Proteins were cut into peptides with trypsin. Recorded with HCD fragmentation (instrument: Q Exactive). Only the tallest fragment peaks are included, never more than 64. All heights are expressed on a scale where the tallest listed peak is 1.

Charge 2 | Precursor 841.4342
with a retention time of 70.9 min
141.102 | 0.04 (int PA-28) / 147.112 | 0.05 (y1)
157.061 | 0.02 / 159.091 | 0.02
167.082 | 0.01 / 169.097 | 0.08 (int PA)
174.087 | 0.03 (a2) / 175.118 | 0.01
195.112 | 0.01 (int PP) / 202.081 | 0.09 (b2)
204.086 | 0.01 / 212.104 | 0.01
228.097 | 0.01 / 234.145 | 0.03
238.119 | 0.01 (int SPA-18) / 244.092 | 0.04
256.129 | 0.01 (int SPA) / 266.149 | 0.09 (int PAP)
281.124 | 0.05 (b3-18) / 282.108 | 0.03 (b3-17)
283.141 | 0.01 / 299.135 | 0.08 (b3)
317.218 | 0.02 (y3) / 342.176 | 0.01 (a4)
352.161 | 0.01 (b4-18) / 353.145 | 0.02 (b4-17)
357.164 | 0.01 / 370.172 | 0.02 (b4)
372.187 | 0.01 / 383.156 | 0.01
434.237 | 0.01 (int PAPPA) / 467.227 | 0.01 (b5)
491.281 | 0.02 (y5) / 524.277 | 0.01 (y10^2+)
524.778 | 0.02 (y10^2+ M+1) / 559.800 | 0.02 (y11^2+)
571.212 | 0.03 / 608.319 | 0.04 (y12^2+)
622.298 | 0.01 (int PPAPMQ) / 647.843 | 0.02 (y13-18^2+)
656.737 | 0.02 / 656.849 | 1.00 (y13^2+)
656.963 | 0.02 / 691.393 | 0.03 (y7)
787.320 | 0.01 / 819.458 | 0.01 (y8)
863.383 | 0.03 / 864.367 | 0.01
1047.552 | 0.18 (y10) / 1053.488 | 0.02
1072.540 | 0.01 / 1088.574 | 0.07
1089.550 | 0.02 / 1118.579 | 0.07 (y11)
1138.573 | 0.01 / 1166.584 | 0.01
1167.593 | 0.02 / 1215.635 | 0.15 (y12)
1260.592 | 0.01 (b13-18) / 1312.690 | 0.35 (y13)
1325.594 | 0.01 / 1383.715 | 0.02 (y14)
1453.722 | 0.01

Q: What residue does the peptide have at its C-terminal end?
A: Lysine, i.e. K.

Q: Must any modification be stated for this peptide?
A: Modifications to report: none.

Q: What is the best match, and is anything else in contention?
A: NSPAPPAPMQSISSGLK [99%]

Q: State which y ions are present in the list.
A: y1, y3, y5, y7, y8, y10, y11, y12, y13 and y14.

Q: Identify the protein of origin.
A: Transmembrane protein 184A (Tmem184a, Q4QQS1), residues 337 to 353.

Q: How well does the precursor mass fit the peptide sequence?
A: m/z (calc) = 841.4325; error = +2.0 ppm.